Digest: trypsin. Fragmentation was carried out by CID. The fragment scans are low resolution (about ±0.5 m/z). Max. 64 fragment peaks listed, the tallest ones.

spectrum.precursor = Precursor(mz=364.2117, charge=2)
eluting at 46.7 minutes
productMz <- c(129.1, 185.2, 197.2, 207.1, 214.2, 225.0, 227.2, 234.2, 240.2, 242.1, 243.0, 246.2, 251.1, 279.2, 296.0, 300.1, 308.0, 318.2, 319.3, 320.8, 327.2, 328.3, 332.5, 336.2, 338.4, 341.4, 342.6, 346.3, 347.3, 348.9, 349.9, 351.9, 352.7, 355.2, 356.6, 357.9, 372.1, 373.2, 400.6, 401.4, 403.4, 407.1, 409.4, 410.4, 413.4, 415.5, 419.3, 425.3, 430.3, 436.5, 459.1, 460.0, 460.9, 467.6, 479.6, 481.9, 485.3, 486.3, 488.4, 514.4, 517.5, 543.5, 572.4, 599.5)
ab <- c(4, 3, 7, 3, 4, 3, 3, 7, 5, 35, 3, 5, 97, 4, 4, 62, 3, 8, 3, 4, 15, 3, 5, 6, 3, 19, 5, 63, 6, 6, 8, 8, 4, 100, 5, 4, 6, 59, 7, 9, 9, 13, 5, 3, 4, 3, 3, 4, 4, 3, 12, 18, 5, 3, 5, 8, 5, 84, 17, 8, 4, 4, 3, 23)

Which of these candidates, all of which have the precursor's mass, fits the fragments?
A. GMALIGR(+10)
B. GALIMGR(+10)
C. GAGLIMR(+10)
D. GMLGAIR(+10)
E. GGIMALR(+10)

B, which is GALIMGR(+10). Matched b and y fragment ions: 7 for A, 10 for B, 6 for C, 4 for D and 5 for E.

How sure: almost certain
Fragment ions: b2 = 129.1, y1 = 185.2, a3 = 214.2, y2 or b3 = 242.1, y5²⁺ = 300.1, y3 = 373.2, y4 = 486.3, b6 = 543.5, y5 = 599.5